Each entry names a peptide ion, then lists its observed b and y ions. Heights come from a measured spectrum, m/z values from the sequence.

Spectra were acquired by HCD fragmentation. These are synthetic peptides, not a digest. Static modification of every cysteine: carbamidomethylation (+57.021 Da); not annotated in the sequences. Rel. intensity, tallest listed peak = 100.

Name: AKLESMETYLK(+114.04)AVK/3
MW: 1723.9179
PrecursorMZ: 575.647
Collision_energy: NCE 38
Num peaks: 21
147.1128 48 y1
159.1128 4 y3^2
200.1394 26 b2
246.1812 24 y2
313.2234 11 b3
317.2183 45 y3
336.7238 6 y5^2
442.2660 15 b4
529.2980 15 b5
559.3562 100 y4
642.3369 7 y10^2
660.3385 23 b6
672.4403 98 y5
789.3811 22 b7
835.5036 48 y6
890.4288 15 b8
936.5513 27 y7
1053.4921 8 b9
1065.5939 16 y8
1166.5762 4 b10
1283.6664 4 y10

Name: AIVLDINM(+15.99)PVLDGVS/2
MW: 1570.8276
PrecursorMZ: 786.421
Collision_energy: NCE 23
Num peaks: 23
106.0499 3 y1
185.1284 31 b2
205.1183 16 y2
262.1397 11 y3
284.1969 69 b3
377.1667 17 y4
397.2809 33 b4
490.2508 31 y5
512.3079 48 b5
625.3920 46 b6
686.3719 60 y7
739.4349 18 b7
833.4073 9 y8
886.4703 90 b8
947.4503 17 y9
983.5230 2 b9
1060.5343 3 y10
1082.5914 79 b10
1175.5613 9 y11
1195.6755 39 b11
1288.6454 6 y12
1310.7024 22 b12
1367.7239 100 b13

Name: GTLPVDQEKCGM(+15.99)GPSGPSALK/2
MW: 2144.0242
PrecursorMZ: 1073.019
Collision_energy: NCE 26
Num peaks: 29
331.2340 3 y3
369.2133 3 b4
515.3188 9 y5
572.3402 8 y6
583.3086 5 b6
659.3723 5 y7
711.3672 3 b7
756.4250 8 y8
781.8687 15 y15^2
813.4465 15 y9
839.3822 14 y16^2
840.4098 5 b8
864.3900 5 b17^2
937.4427 100 y18^2
943.4246 3 b19^2
968.5048 3 b9
993.9848 14 y19^2
999.9666 9 b20^2
1017.5034 8 y11
1128.5354 8 b10
1177.5341 14 y12
1305.6290 12 y13
1332.5923 5 b12
1389.6138 6 b13
1434.6715 3 y14
1562.7301 5 y15
1630.7200 3 b16
1677.7571 5 y16
1873.8783 5 y18

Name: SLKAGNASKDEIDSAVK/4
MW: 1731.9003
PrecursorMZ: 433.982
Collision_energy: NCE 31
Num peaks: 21
147.1128 100 y1
201.1234 78 b2
202.6288 5 y4^2
229.1421 5 b5^2
246.1812 35 y2
317.2183 18 y3
404.2504 65 y4
457.2769 6 b5
502.7666 22 y9^2
511.6020 19 y15^3
519.2773 83 y5
546.2826 42 y10^2
549.2967 19 y16^3
551.2804 14 b11^2
581.8011 21 y11^2
632.3614 28 y6
665.3359 6 b13^2
744.3704 8 b15^2
761.4039 22 y7
876.4309 61 y8
1091.5579 6 y10

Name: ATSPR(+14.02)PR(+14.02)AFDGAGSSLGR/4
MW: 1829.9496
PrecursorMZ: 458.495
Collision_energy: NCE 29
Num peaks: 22
173.0921 4 b2
173.1159 2 y3^2
175.1190 6 y1
216.6319 2 y4^2
232.1404 45 y2
260.1479 2 y5^2
345.2245 36 y3
395.5439 1 b11^3
432.2565 38 y4
433.2538 7 b8^2
467.2408 1 b14^3
519.2885 13 y5
524.6182 1 y15^3
553.6289 7 y16^3
564.3015 31 b10^2
576.3100 22 y6
587.3115 8 y17^3
592.8122 100 b11^2
628.3307 42 b12^2
656.8415 58 b13^2
700.3575 11 b14^2
743.8735 11 b15^2

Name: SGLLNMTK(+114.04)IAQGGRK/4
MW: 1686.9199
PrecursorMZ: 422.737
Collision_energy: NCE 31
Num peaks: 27
145.0608 30 b2
147.1128 14 y1
209.1321 3 y4^2
258.1448 36 b3
273.1613 3 y5^2
308.6799 14 y6^2
358.2122 3 y9^3
360.2354 4 y3
365.2219 20 y7^2
371.2289 9 b4
401.8924 6 y10^3
417.2568 59 y4
439.9067 3 y11^3
477.6014 5 y12^3
485.2718 7 b5
486.2909 36 y8^2
515.2961 4 y13^3
536.8147 73 y9^2
545.3154 59 y5
602.3350 69 y10^2
616.3525 88 y6
659.3564 100 y11^2
664.8532 5 b12^2
715.8984 36 y12^2
729.4366 45 y7
971.5745 10 y8
1072.6222 9 y9

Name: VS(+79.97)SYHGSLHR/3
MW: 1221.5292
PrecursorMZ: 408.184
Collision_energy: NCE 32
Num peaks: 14
156.5926 1 y2^2
175.1190 30 y1
267.0740 1 b2
285.1613 2 y5^2
312.1779 11 y2
353.6908 66 y6^2
425.2619 7 y3
435.2225 9 y7^2
478.7385 4 y8^2
512.2939 15 y4
562.2377 1 y9^2
569.3154 100 y5
706.3743 33 y6
869.4377 2 y7

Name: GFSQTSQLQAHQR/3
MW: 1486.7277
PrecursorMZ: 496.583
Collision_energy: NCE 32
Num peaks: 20
175.1190 20 y1
205.0972 59 b2
220.6219 7 y3^2
256.1404 5 y4^2
292.1292 11 b3
303.1775 39 y2
320.1697 5 y5^2
376.7117 16 y6^2
440.2365 59 y3
440.7410 16 y7^2
484.2570 55 y8^2
511.2736 93 y4
534.7809 100 y9^2
598.8102 11 y10^2
639.3322 98 y5
642.3262 68 y11^2
752.4162 66 y6
880.4748 25 y7
967.5068 36 y8
1068.5544 34 y9

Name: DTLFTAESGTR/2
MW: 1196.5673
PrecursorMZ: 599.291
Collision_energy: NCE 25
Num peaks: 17
175.1190 2 y1
217.0819 21 b2
276.1666 1 y2
330.1660 34 b3
333.1881 7 y3
420.2201 15 y4
434.7116 6 y8^2
477.2344 10 b4
491.2536 6 y9^2
549.2627 22 y5
578.2820 6 b5
620.2998 43 y6
649.3192 2 b6
721.3475 100 y7
778.3618 1 b7
868.4159 87 y8
981.5000 15 y9

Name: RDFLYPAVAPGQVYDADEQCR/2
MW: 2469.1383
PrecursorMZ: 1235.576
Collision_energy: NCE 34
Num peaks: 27
175.1190 20 y1
272.1353 33 b2
335.1496 4 y2
419.2037 2 b3
463.2082 29 y3
532.2878 11 b4
592.2508 87 y4
695.3511 24 b5
707.2777 7 y5
778.3148 100 y6
792.4039 2 b6
863.4410 9 b7
893.3418 4 y7
962.5094 16 b8
1033.5465 31 b9
1056.4052 9 y8
1155.4735 4 y9
1315.6793 2 b12
1414.7478 4 b13
1437.6063 20 y12
1508.6434 11 y13
1577.8110 2 b14
1607.7118 2 y14
1692.8380 47 b15
1763.8751 2 b16
1775.8018 18 y16
1878.9021 24 b17

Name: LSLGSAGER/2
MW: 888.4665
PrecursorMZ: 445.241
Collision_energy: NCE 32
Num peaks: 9
175.1190 11 y1
201.1234 25 b2
345.1825 2 y7^2
361.1830 8 y3
432.2201 10 y4
519.2521 22 y5
576.2736 100 y6
689.3577 61 y7
776.3897 56 y8

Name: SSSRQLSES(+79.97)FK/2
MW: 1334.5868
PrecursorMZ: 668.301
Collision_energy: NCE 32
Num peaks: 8
147.1128 100 y1
175.0713 13 b2
294.1812 57 y2
418.2045 22 b4
546.2631 34 b5
659.3471 89 b6
746.3792 73 b7
875.4218 82 b8